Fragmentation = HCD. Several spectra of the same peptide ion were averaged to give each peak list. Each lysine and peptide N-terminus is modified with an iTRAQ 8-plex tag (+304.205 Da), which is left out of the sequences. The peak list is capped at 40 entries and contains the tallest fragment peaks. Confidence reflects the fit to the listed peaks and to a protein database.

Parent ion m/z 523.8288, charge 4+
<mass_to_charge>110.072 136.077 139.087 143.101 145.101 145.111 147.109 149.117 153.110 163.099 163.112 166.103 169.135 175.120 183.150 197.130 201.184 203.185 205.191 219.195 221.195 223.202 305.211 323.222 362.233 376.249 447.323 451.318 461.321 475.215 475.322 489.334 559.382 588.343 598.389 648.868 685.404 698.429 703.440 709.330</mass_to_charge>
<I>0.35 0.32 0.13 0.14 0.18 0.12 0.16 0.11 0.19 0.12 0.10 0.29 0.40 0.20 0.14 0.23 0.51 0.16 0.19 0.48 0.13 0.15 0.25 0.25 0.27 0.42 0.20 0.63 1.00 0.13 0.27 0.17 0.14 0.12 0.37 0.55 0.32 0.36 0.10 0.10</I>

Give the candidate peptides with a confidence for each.
1. AIKPVYDVFK, 99%

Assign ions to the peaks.
451.318: y1, 598.389: y2, 376.249: b1, 489.334: b2, 461.321: b3^2+, 559.382: b5^2+, 698.429: b7^2+, 475.215: int PVYD, 136.077: imm. Y, 305.211: tag ion